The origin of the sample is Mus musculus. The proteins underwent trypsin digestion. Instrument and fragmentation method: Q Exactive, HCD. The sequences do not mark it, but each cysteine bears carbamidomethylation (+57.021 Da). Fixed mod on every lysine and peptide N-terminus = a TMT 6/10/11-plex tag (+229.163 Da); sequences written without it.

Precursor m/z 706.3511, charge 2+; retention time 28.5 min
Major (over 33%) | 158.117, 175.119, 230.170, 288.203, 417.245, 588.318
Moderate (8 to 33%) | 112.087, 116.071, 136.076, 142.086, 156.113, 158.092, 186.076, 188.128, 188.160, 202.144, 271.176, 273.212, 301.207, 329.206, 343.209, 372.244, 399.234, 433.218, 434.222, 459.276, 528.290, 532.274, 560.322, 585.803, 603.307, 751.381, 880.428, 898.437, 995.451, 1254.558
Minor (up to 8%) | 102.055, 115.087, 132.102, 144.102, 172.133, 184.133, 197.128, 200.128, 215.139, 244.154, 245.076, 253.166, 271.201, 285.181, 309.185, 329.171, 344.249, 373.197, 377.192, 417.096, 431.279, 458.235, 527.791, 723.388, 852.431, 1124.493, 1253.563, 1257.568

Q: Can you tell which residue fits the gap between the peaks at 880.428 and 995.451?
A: That is a gap of 115.023, so it matches asparagine (N) with deamidation (residue mass 115.027).

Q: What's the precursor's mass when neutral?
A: 1410.688 Da, found by subtracting 1.00728 from the m/z and multiplying the difference by 2.

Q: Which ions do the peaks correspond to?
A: 175.119 [y(1) +R], 288.203 [y(2) +I], 417.245 [y(3) +E], 532.274 [y(4) +N[Deamidated]], 301.207 [b(1) +A], 372.244 [b(2) +A], 459.276 [b(3) +S], 588.318 [b(4) +E], 751.381 [b(5) +Y], 880.428 [b(6) +E], 995.451 [b(7) +N[Deamidated]], 1124.493 [b(8) +E], 158.092 [y(1)-NH3], 271.176 [y(2)-NH3], 399.234 [y(3)-H2O], 273.212 [a(1)], 344.249 [a(2)], 431.279 [a(3)], 560.322 [a(4)], 723.388 [a(5)], 852.431 [a(6)], 245.076 [int. EN[Deamidated]], 102.055 [E immonium], 112.087 [R-NH3 immonium], 136.076 [Y immonium], 230.170 [intact tag]

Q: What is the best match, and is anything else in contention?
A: AASEYEN[Deamidated]EIR
How sure: 0.99

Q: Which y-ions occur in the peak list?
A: y1, y2, y3 and y4.

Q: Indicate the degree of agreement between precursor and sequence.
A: Error in ppm: +3.3 (calculated m/z 706.3488).